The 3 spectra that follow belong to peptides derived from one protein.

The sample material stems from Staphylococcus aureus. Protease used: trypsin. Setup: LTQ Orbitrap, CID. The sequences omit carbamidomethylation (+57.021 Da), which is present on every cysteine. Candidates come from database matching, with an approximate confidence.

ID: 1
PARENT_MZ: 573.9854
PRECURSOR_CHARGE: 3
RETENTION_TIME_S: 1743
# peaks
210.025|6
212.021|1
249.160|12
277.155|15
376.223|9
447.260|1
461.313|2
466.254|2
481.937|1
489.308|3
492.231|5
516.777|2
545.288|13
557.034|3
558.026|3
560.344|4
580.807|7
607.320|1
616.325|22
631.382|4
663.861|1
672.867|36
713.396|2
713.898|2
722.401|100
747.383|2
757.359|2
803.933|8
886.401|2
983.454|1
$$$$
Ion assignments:
* 466.254 = y9^2
* 516.777 = y10^2
* 545.288 = y11^2
* 580.807 = y12^2
* 616.325 = y13^2
* 672.867 = y14^2
* 722.401 = y15^2
* 481.937 = y15^3
* 803.933 = y16^2
* 277.155 = b2
* 376.223 = b3
* 489.308 = b4
* 560.344 = b5
* 631.382 = b6
* 607.320 = y13-H2O^2
* 663.861 = y14-H2O^2
* 713.396 = y15-H2O^2
* 249.160 = a2
* 461.313 = a4
* 447.260 = internal YVIA
* 713.898 = y15-H2O^2+i
Putative peptide: IYVIAAGTSYHAGLVGK
Probability correct: 0.99

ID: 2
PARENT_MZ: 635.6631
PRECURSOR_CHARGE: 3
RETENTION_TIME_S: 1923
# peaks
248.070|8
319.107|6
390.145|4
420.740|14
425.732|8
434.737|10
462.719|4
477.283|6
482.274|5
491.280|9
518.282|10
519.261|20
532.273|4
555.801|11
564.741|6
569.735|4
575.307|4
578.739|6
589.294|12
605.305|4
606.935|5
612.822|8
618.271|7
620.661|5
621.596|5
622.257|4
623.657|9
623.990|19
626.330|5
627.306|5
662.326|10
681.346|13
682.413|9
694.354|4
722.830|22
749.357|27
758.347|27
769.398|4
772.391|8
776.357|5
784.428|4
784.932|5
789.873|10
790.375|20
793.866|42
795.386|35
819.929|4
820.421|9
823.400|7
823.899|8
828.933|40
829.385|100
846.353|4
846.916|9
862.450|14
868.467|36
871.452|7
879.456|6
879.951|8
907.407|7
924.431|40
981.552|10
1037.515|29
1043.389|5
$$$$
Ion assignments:
* 518.282 = y4
* 681.346 = y5
* 795.386 = y6
* 924.431 = y7
* 462.719 = y7^2
* 1037.515 = y8
* 519.261 = y8^2
* 772.391 = y13^2
* 828.933 = y14^2
* 879.456 = y15^2
* 769.398 = b7
* 868.467 = b8
* 434.737 = b8^2
* 981.552 = b9
* 491.280 = b9^2
* 555.801 = b10^2
* 612.822 = b11^2
* 694.354 = b12^2
* 823.400 = b14^2
* 907.407 = y7-NH3
* 819.929 = y14-H2O^2
* 820.421 = y14-NH3^2
* 425.732 = b8-H2O^2
* 482.274 = b9-H2O^2
* 823.899 = b14^2+i
* 879.951 = y15^2+i
Putative peptide: FTLVHNGVIENYEELK
Probability correct: 0.99

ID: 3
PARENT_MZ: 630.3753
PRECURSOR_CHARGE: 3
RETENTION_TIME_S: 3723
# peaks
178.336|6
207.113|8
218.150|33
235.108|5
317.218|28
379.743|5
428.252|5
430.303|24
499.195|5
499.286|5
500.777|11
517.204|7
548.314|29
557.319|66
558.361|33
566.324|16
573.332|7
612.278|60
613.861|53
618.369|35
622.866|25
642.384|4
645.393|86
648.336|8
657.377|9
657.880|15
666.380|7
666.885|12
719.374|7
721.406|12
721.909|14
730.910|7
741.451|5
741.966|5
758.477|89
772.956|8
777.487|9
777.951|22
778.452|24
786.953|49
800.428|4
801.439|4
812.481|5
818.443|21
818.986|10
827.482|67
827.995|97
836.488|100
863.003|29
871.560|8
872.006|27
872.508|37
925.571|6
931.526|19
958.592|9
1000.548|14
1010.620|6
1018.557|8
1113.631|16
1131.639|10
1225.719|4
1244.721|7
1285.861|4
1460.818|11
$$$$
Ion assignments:
* 218.150 = y2
* 317.218 = y3
* 430.303 = y4
* 558.361 = y5
* 645.393 = y6
* 758.477 = y7
* 379.743 = y7^2
* 871.560 = y8
* 958.592 = y9
* 741.966 = y14^2
* 777.487 = y15^2
* 235.108 = b2
* 648.336 = b6
* 719.374 = b7
* 818.443 = b8
* 931.526 = b9
* 1018.557 = b10
* 1131.639 = b11
* 1244.721 = b12
* 741.451 = y7-NH3
* 800.428 = b8-H2O
* 1000.548 = b10-H2O
* 1113.631 = b11-H2O
* 207.113 = a2
* 428.252 = internal SQIV
Putative peptide: AYTAQIAVLSILSQIVAK
Probability correct: 0.99

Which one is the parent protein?
Glutamine--fructose-6-phosphate aminotransferase [isomerizing] (glmS, P64227).

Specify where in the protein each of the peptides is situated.
FTLVHNGVIENYEELK (95-110), IYVIAAGTSYHAGLVGK (294-310), AYTAQIAVLSILSQIVAK (402-419).

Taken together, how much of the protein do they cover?
51/601 residues (8%).